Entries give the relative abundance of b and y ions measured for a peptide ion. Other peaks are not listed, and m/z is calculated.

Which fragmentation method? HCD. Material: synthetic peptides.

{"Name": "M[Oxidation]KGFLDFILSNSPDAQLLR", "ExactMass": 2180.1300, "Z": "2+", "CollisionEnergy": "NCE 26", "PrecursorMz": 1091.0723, "mz": [175.119, 276.138, 288.203, 333.159, 401.287, 480.228, 529.346, 593.312, 600.383, 708.339, 715.410, 812.462, 855.407, 899.495, 968.491, 1013.537, 1017.555, 1081.575, 1100.569, 1168.607, 1213.654, 1282.650, 1326.738, 1369.682, 1473.806, 1581.762, 1588.833, 1701.917, 1780.857, 1848.985, 1906.007], "int": [180, 280, 50, 80, 80, 160, 60, 270, 390, 390, 20, 440, 190, 270, 370, 310, 170, 410, 939, 110, 999, 100, 360, 140, 460, 110, 370, 200, 30, 40, 190], "ann": ["y1+", "b2+", "y2+", "b3+", "y3+", "b4+", "y4+", "b5+", "y5+", "b6+", "y6+", "y7+", "b7+", "y8+", "b8+", "y9+", "y18++", "b9+", "y10+", "b10+", "y11+", "b11+", "y12+", "b12+", "y13+", "b14+", "y14+", "y15+", "b16+", "y16+", "y17+"]}

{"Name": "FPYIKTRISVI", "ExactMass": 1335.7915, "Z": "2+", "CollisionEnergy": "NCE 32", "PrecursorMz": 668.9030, "mz": [132.102, 231.170, 245.128, 408.192, 408.769, 453.763, 465.311, 510.305, 521.276, 546.842, 553.821, 587.388, 595.369, 603.356, 649.371, 688.435, 816.530, 906.520, 929.614, 1019.604, 1092.678, 1106.636, 1189.730, 1205.704], "int": [50, 40, 340, 280, 50, 60, 40, 30, 90, 210, 100, 90, 999, 170, 20, 420, 949, 30, 719, 10, 689, 30, 100, 10], "ann": ["y1+", "y2+", "b2+", "b3+", "y7++", "b7++", "y8++", "b8++", "b4+", "y9++", "b9++", "y5+", "y10++", "b10++", "b5+", "y6+", "y7+", "b7+", "y8+", "b8+", "y9+", "b9+", "y10+", "b10+"]}

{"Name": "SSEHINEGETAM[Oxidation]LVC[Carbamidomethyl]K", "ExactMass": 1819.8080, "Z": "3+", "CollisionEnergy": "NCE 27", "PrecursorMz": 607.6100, "mz": [147.113, 175.071, 307.143, 333.669, 334.654, 369.188, 399.175, 406.212, 419.712, 427.686, 441.173, 492.207, 519.296, 542.731, 554.257, 578.249, 651.767, 666.331, 668.300, 708.309, 737.368, 757.843, 797.342, 838.416, 854.364, 867.395, 967.459, 983.406, 1024.480, 1084.454, 1155.491, 1302.527], "int": [320, 100, 799, 150, 50, 200, 130, 450, 400, 210, 210, 210, 549, 300, 240, 120, 330, 999, 340, 100, 729, 30, 420, 829, 470, 30, 130, 609, 70, 100, 70, 60], "ann": ["y1+", "b2+", "y2+", "y5++", "b6++", "y6++", "b7++", "y3+", "y7++", "b8++", "b4+", "b9++", "y4+", "b10++", "b5+", "b11++", "b12++", "y5+", "b6+", "b13++", "y6+", "b14++", "b7+", "y7+", "b8+", "y15++", "y8+", "b9+", "y9+", "b10+", "b11+", "b12+"]}

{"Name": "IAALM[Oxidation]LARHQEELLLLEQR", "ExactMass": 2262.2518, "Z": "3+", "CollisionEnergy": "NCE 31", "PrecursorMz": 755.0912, "mz": [175.119, 185.128, 256.166, 303.178, 432.220, 545.304, 561.316, 625.837, 658.388, 690.359, 704.383, 746.901, 771.472, 782.434, 803.443, 817.952, 859.985, 874.494, 884.556, 916.527, 948.012, 993.566, 1004.554, 1013.599, 1040.073, 1075.591, 1142.642], "int": [749, 999, 749, 500, 166, 500, 250, 250, 833, 833, 166, 749, 583, 250, 416, 500, 166, 833, 166, 583, 916, 166, 999, 333, 833, 500, 333], "ann": ["y1+", "b2+", "b3+", "y2+", "y3+", "y4+", "b10++", "b11++", "y5+", "b12++", "y11++", "b13++", "y6+", "y12++", "b14++", "y13++", "b15++", "y14++", "y7+", "b16++", "y15++", "b9+", "y16++", "y8+", "y17++", "y18++", "y9+"]}

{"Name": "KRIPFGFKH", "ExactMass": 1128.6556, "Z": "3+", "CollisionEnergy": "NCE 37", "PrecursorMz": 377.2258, "mz": [156.077, 216.124, 248.174, 284.172, 285.203, 398.287, 431.240, 488.262, 635.330, 699.430, 846.498], "int": [999, 20, 30, 80, 180, 40, 10, 50, 20, 20, 10], "ann": ["y1+", "y3++", "b4++", "y2+", "b2+", "b3+", "y3+", "y4+", "y5+", "b6+", "b7+"]}

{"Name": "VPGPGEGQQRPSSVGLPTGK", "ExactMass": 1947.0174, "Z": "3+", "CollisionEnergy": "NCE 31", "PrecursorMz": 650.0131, "mz": [147.113, 197.128, 204.134, 254.150, 305.182, 402.235, 549.817, 572.340, 613.846, 639.315, 706.386, 717.360, 770.908, 773.902, 799.418, 847.945, 872.952, 876.455, 924.982, 942.525], "int": [57, 143, 228, 57, 57, 599, 29, 57, 29, 57, 285, 114, 86, 200, 285, 428, 29, 999, 228, 86], "ann": ["y1+", "b2+", "y2+", "b3+", "y3+", "y4+", "y11++", "y6+", "y12++", "b13++", "y14++", "b15++", "y15++", "b16++", "y16++", "y17++", "b18++", "y18++", "y19++", "y10+"]}

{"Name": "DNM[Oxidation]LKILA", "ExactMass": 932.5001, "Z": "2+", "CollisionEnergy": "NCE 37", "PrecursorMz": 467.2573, "mz": [203.139, 230.077, 309.649, 316.223, 377.113, 444.318, 490.197, 557.402, 618.292, 731.376], "int": [280, 310, 10, 20, 999, 100, 240, 40, 50, 210], "ann": ["y2+", "b2+", "b5++", "y3+", "b3+", "y4+", "b4+", "y5+", "b5+", "b6+"]}

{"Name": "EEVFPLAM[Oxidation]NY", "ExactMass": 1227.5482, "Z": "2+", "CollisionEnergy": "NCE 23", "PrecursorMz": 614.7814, "mz": [182.081, 259.092, 296.124, 358.161, 443.159, 505.229, 514.197, 602.282, 627.281, 715.366, 724.333, 786.403, 871.402, 933.439, 970.470, 1047.482], "int": [140, 180, 210, 350, 170, 200, 150, 30, 30, 100, 999, 160, 200, 170, 40, 70], "ann": ["y1+", "b2+", "y2+", "b3+", "y3+", "b4+", "y4+", "b5+", "y5+", "b6+", "y6+", "b7+", "y7+", "b8+", "y8+", "b9+"]}

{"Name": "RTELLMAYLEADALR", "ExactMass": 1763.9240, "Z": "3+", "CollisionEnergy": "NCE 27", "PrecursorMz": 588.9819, "mz": [175.119, 288.203, 307.187, 359.240, 372.707, 394.219, 408.226, 474.267, 475.751, 489.758, 500.283, 545.304, 546.299, 610.821, 613.367, 674.347, 744.407, 787.431, 815.444, 950.494, 978.508, 1021.531, 1091.592, 1152.572], "int": [60, 60, 10, 130, 80, 90, 250, 230, 60, 110, 60, 559, 180, 20, 330, 999, 350, 500, 779, 220, 609, 100, 70, 20], "ann": ["y1+", "y2+", "b5++", "y3+", "b6++", "y7++", "b7++", "y4+", "y8++", "b8++", "b4+", "y5+", "b9++", "b10++", "b5+", "y6+", "b6+", "y7+", "b7+", "y8+", "b8+", "y9+", "b9+", "y10+"]}

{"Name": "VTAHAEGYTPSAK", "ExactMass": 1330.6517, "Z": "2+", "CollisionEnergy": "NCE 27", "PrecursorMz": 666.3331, "mz": [147.113, 218.150, 402.235, 409.219, 480.257, 503.282, 530.757, 566.275, 609.299, 616.799, 666.346, 723.367, 829.384, 852.410, 923.447, 930.432, 1060.506, 1131.543], "int": [20, 10, 60, 40, 30, 10, 110, 80, 20, 50, 999, 40, 10, 50, 80, 30, 20, 10], "ann": ["y1+", "y2+", "y4+", "b4+", "b5+", "y5+", "y10++", "y11++", "b6+", "y12++", "y6+", "y7+", "b8+", "y8+", "y9+", "b9+", "y10+", "y11+"]}

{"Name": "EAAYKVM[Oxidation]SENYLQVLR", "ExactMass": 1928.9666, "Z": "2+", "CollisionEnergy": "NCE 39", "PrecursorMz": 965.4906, "mz": [175.119, 201.087, 272.124, 288.203, 387.271, 435.187, 515.330, 563.282, 628.414, 662.351, 791.477, 905.520, 1034.563, 1121.595, 1268.630, 1367.699], "int": [620, 984, 999, 182, 182, 91, 227, 30, 227, 166, 212, 500, 272, 848, 121, 91], "ann": ["y1+", "b2+", "b3+", "y2+", "y3+", "b4+", "y4+", "b5+", "y5+", "b6+", "y6+", "y7+", "y8+", "y9+", "y10+", "y11+"]}

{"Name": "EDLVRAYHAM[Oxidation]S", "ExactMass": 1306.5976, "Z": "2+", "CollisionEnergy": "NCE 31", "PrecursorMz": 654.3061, "mz": [245.077, 253.085, 324.122, 358.161, 426.195, 457.229, 461.181, 492.749, 528.267, 532.271, 589.785, 601.785, 624.245, 684.367, 695.282, 847.431, 851.383, 950.451, 984.490, 1055.527, 1063.535], "int": [110, 370, 290, 80, 30, 40, 260, 979, 999, 300, 90, 849, 40, 80, 30, 470, 100, 30, 539, 240, 50], "ann": ["b2+", "y2+", "y3+", "b3+", "y7++", "b4+", "y4+", "b8++", "b9++", "y9++", "y10++", "b10++", "y5+", "b6+", "y6+", "b7+", "y7+", "y8+", "b8+", "b9+", "y9+"]}

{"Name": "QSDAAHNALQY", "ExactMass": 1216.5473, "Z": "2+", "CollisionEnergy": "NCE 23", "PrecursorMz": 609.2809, "mz": [182.081, 216.098, 310.140, 331.125, 398.173, 402.162, 423.224, 454.715, 473.199, 494.261, 518.744, 608.304, 610.258, 724.301, 745.363, 795.338, 816.400, 887.437, 908.422, 1002.464, 1036.481, 1089.496], "int": [350, 80, 549, 30, 150, 20, 60, 270, 20, 10, 999, 20, 30, 20, 30, 90, 20, 20, 420, 60, 70, 30], "ann": ["y1+", "b2+", "y2+", "b3+", "b8++", "b4+", "y3+", "b9++", "b5+", "y4+", "b10++", "y5+", "b6+", "b7+", "y6+", "b8+", "y7+", "y8+", "b9+", "y9+", "b10+", "y10+"]}